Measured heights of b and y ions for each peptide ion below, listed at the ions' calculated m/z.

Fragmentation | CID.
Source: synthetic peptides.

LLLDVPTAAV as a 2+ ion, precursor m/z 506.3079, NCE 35
189.123 / 1 y2+;
227.175 / 1 b2+;
260.160 / 1 y3+;
340.259 / 1 b3+;
361.208 / 1 y4+;
455.286 / 3 b4+;
458.261 / 69 y5+;
554.355 / 100 b5+;
557.329 / 2 y6+;
651.408 / 1 b6+;
672.356 / 1 y7+;
752.455 / 1 b7+;
785.440 / 1 y8+;
823.492 / 3 b8+;
894.529 / 9 b9+;
898.524 / 1 y9+

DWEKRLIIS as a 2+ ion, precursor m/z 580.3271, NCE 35
219.134 / 8 y2+;
280.129 / 1 b4++;
301.205 / 1 y5++;
302.114 / 26 b2+;
332.218 / 1 y3+;
358.180 / 1 b5++;
365.253 / 4 y6++;
414.722 / 8 b6++;
429.774 / 9 y7++;
431.156 / 9 b3+;
445.302 / 1 y4+;
471.264 / 42 b7++;
522.814 / 71 y8++;
527.806 / 100 b8++;
559.251 / 2 b4+;
601.403 / 16 y5+;
715.352 / 6 b5+;
729.498 / 35 y6+;
828.436 / 14 b6+;
858.541 / 24 y7+;
941.520 / 36 b7+;
1044.620 / 1 y8+;
1054.604 / 2 b8+

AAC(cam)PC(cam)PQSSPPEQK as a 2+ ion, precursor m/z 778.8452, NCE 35
275.171 / 3 y2+;
303.112 / 14 b3+;
400.165 / 1 b4+;
404.214 / 1 y3+;
450.725 / 1 y8++;
499.251 / 2 y9++;
501.267 / 5 y4+;
560.196 / 10 b5+;
579.266 / 2 y10++;
598.320 / 62 y5+;
627.793 / 100 y11++;
657.248 / 2 b6+;
685.352 / 12 y6+;
707.808 / 100 y12++;
743.327 / 2 y13++;
772.384 / 4 y7+;
785.307 / 1 b7+;
872.339 / 8 b8+;
900.442 / 1 y8+;
959.371 / 43 b9+;
997.495 / 36 y9+;
1056.424 / 2 b10+;
1153.476 / 1 b11+;
1157.526 / 3 y10+;
1254.578 / 66 y11+;
1282.519 / 5 b12+;
1410.578 / 6 b13+;
1414.609 / 1 y12+